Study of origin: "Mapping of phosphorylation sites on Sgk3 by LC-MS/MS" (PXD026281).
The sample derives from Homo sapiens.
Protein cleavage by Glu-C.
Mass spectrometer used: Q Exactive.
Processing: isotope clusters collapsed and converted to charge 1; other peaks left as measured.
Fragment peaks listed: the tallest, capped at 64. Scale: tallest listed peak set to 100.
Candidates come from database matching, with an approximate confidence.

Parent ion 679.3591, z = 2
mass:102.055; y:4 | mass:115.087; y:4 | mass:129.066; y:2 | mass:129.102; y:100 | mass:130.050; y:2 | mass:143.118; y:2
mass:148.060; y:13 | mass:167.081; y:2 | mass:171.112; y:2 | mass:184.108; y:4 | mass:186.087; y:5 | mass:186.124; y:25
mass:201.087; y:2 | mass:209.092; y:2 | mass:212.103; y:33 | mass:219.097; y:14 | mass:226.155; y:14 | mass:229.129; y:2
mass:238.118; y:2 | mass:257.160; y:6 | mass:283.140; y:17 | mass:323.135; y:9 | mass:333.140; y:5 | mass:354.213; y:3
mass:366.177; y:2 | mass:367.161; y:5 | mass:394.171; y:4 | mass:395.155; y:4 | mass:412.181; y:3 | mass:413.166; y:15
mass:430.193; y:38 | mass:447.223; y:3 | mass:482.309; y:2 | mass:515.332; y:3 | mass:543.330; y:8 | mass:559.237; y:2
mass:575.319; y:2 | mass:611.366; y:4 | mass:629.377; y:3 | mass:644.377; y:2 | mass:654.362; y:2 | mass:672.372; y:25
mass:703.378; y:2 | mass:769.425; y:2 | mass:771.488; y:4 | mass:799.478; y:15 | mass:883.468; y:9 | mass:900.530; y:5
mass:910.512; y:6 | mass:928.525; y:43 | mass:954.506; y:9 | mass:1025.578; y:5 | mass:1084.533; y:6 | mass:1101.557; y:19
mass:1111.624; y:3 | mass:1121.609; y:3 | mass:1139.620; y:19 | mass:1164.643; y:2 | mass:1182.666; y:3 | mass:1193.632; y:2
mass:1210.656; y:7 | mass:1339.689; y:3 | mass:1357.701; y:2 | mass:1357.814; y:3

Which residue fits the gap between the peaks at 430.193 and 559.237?
Gap: 129.044 | Match: glutamate (E) | Residue mass: 129.043

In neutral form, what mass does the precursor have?
First m/z − 1.00728, then × 2: 1356.704 Da.

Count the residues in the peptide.
Residues: 13.

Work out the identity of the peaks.
148.060 (y1 +E), 219.097 (y2 +A), 333.140 (y3 +N), 430.193 (y4 +P), 559.237 (y5 +E), 1101.557 (y10), 129.066 (b2 +AG), 257.160 (b3 +K), 354.213 (b4 +P), 482.309 (b5 +K), 629.377 (b6 +F), 799.478 (b8 +GI), 928.525 (b9 +E), 1025.578 (b10 +P), 1139.620 (b11 +N), 1210.656 (b12 +A), 130.050 (y1-H2O), 201.087 (y2-H2O), 412.181 (y4-H2O), 413.166 (y4-NH3), 1084.533 (y10-NH3), 611.366 (b6-H2O), 910.512 (b9-H2O), 1121.609 (b11-H2O), 1193.632 (b12-NH3), 771.488 (a8), 900.530 (a9), 1111.624 (a11), 1182.666 (a12), 1357.701 (prec), 143.118 (internal GI-CO), 171.112 (internal GI), 184.108 (internal PN-CO), 186.087 (internal NA), 186.124 (internal GK), 212.103 (internal PN), 226.155 (internal KP), 283.140 (internal PNA), 447.223 (internal FGIE), 543.330 (internal PKFGI), 672.372 (internal PKFGIE), 102.055 (immonium E)

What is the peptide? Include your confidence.
AGKPKFGIEPNAE 99%